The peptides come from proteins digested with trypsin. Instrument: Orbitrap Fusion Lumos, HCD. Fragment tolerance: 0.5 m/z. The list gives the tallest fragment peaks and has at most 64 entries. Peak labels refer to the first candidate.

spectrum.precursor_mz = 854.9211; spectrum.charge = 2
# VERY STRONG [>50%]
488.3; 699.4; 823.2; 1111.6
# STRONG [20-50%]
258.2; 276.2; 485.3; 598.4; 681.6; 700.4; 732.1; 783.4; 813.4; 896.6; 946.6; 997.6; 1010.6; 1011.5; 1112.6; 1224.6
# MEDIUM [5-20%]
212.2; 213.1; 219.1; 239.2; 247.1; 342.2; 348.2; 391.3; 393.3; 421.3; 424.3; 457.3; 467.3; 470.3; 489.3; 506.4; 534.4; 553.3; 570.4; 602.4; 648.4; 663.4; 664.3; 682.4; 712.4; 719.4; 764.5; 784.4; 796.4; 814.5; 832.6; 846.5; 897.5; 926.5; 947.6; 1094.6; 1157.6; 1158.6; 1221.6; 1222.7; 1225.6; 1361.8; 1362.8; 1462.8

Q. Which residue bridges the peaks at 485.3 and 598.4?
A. Here the gap is 113.1, a match for leucine or isoleucine (L/I) with its residue mass of 113.1.

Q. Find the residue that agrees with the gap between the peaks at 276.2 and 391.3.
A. The distance between the peaks is 115.1, which fits the residue mass of aspartate (D), 115.0.

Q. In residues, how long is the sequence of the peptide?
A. Residue count: 15.

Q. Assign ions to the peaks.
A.
276.2  y2+
391.3  y3+
488.3  y4+
602.4  y5+
699.4  y6+
813.4  y7+
926.5  y8+
997.6  y9+
1111.6  y10+
1224.6  y11+
1361.8  y12+
681.6  y12++
1462.8  y13+
732.1  y13++
247.1  b2+
348.2  b3+
485.3  b4+
598.4  b5+
712.4  b6+
783.4  b7+
896.6  b8+
1010.6  b9+
1221.6  b11+
258.2  y2-H2O+
470.3  y4-H2O+
796.4  y7-NH3+
1094.6  y10-NH3+
467.3  b4-H2O+
219.1  a2+
457.3  a4+
570.4  a5+
489.3  y4+ 13C
700.4  y6+ 13C
784.4  b7+ 13C
814.5  y7+ 13C
897.5  b8+ 13C
1011.5  b9+ 13C
1112.6  y10+ 13C
1222.7  b11+ 13C
1225.6  y11+ 13C
1362.8  y12+ 13C

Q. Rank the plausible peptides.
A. M(+15.99)VTHINALNPNPDEK (99%)

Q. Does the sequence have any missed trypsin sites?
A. Missed sites: 0.

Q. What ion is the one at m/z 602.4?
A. For m/z 602.4, the assignment is y5+: the last 5 residues (NPDEK), charge 1+.